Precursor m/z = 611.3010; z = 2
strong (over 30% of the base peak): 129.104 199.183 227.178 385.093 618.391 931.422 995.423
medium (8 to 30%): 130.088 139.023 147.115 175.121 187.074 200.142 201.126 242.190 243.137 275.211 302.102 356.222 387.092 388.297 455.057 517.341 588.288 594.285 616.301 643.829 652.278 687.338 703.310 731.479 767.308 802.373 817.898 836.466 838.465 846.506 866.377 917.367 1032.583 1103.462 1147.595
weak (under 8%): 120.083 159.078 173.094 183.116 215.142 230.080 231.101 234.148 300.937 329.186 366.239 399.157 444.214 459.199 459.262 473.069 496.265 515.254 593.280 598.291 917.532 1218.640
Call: LIEVDNM(+15.99)SER (prob. 99%)
Modifications: oxidation on M7; Molecular formula: C49H84N14O20S; Precursor error: +13.7 ppm; Explained intensity: 30%; Cleavages seen: 5 of 9; Protein: Cytokinin riboside 5'-monophosphate phosphoribohydrolase (KII88_09470, A0AB35G2E7); Protein's organism: Leuconostoc gelidum; Measured neutral mass: 1220.587 Da; Order taken from the database: N6-E9
Annotated peaks: y1 (175.121); a2 (199.183); b2 (227.178); b3 (356.222); y5 (652.278); y6-CH4SO (703.310); y6 (767.308); y7 (866.377); y8-CH4SO (931.422); y8 (995.423)

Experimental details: Proteolytic enzyme: trypsin. Fragmentation was carried out by HCD, with Q Exactive HF-X as the instrument.